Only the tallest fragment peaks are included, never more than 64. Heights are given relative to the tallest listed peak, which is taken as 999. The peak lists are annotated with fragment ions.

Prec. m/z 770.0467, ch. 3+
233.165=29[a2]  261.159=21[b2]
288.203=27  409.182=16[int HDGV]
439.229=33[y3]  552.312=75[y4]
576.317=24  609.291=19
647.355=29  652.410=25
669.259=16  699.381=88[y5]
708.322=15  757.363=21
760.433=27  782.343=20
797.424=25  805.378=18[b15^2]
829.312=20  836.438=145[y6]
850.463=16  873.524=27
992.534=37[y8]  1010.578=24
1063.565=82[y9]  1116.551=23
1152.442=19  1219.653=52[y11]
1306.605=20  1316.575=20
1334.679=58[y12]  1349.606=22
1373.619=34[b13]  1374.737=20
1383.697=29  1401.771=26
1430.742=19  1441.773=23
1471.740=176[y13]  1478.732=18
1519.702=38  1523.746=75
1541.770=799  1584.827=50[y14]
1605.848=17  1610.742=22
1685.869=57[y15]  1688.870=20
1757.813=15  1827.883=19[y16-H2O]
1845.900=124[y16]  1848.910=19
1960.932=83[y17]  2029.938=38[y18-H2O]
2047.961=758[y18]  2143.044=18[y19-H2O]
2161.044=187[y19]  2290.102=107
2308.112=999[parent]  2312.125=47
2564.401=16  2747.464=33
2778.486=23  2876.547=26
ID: FLSDC(cam)TIHDGVAGVHFIYTR (99%)
PTMs: carbamidomethylation on C5
Theoretical neutral mass: 2307.1106 Da
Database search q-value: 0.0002
Organism: Mus musculus
Order not fixed by the main ion series: G10-V11, Y18-R20

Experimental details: Origin (species): Mus musculus. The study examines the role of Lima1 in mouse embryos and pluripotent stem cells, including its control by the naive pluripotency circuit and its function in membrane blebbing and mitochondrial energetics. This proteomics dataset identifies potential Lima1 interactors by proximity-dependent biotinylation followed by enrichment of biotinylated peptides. Experimental condition: treatment: proximity-dependent biotinylation of Lima1 interactors; extract: anti-biotin antibody enrichment of biotinylated peptides. The sample was digested using trypsin. Spectra from timsTOF Pro. Fragment m/z values are singly charged equivalents where a charge could be assigned, and as recorded otherwise.